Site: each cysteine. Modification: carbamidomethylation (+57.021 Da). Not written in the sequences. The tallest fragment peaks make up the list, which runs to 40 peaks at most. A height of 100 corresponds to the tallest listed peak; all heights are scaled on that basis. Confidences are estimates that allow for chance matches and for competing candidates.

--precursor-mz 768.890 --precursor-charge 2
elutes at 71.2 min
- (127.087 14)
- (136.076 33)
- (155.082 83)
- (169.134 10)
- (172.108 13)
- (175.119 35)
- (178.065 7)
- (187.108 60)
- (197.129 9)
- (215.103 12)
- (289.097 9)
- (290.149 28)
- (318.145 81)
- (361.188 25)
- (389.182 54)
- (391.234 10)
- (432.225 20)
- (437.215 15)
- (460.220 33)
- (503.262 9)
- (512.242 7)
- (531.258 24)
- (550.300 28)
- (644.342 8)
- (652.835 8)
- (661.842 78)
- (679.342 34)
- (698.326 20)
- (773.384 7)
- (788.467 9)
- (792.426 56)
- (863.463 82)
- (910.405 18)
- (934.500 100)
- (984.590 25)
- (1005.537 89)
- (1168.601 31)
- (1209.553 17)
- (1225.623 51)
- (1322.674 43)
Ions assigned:
127.087 → int. PG-CO
136.076 → imm(Y)
155.082 → int. PG
169.134 → int. VP-CO
175.119 → y1
187.108 → a2
197.129 → int. VP
215.103 → b2
290.149 → y2
318.145 → int. PGY
389.182 → int. PGYA
437.215 → y3
460.220 → int. PGYAA
531.258 → int. PGYAAA
550.300 → y4
652.835 → y12-H2O^2
661.842 → y12^2
679.342 → y5
792.426 → y6
863.463 → y7
934.500 → y8
1005.537 → y9
1168.601 → y10
1225.623 → y11
1322.674 → y12
Top hit: DVPGYAAALELFDR
Chance of being right: 99%
PTMs: none
Calculated monoisotopic mass: 1535.7620 Da
Cleavages seen: 12 of 13
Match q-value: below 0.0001
Taxon: Photorhabdus laumondii
Precursor neutral mass: 1535.765 Da
Likely interfering peptide: HFIQGDPDLADIPVLAAAAPFK/3 at m/z 769.41, with y3 391.234, b6 698.326, y8 788.467, b8 910.405, y10 984.590, b11 1209.553

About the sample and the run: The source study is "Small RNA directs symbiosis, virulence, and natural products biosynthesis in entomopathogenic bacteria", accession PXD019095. Organism(s): Photorhabdus laumondii. The enzyme used for digestion was trypsin. Source instrument: Q Exactive.